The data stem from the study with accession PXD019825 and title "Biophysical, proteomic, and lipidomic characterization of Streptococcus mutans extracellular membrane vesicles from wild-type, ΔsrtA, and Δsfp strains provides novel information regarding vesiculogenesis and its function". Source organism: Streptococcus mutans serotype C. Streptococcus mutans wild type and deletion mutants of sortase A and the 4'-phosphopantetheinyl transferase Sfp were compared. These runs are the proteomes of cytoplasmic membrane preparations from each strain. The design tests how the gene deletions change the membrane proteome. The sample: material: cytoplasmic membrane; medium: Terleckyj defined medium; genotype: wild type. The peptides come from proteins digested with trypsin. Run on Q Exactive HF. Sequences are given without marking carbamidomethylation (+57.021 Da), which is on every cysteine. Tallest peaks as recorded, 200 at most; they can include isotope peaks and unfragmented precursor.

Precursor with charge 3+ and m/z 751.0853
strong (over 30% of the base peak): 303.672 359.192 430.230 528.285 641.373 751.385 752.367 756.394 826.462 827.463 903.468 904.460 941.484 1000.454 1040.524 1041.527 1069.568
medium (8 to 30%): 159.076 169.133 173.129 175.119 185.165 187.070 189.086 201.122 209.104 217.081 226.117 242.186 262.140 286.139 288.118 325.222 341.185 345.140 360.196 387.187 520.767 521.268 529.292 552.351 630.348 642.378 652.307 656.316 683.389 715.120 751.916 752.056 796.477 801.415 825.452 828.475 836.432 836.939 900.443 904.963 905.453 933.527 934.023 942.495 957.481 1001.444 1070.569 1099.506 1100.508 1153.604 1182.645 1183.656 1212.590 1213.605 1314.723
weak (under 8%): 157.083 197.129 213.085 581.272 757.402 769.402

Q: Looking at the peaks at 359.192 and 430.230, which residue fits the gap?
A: Observed difference: 71.038. Matching residue: alanine (A). Residue mass: 71.037.

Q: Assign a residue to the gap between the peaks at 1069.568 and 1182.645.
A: Gap of 113.077 observed, consistent with residue mass 113.084 for leucine or isoleucine (L/I).

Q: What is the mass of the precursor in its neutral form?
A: 2250.234 Da, which is the difference m/z − 1.00728 multiplied by 3.

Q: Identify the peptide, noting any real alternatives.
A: ADVTPVKNIMLKDPVSIAPDK
How sure: near certain, 99%

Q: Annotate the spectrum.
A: a2 = 159.076, b2 = 187.070, y2 = 262.140, b3 = 286.139, internal PVK = 325.222, y3-H2O = 341.185, y3 = 359.192, y3 isotope = 360.196, b4 = 387.187, y4 = 430.230, internal PVKNI = 552.351, y6 = 630.348, internal PVKNIM = 683.389, b8 = 825.452, y8 = 826.462, y8 isotope = 827.463, y9 = 941.484, y9 isotope = 942.495, b10 = 1069.568, b10 isotope = 1070.569, b11 = 1182.645, b11 isotope = 1183.656

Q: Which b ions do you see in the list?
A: b2, b3, b4, b8, b10 and b11.

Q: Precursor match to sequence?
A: Error in ppm: +2.1 (calculated m/z 751.0837).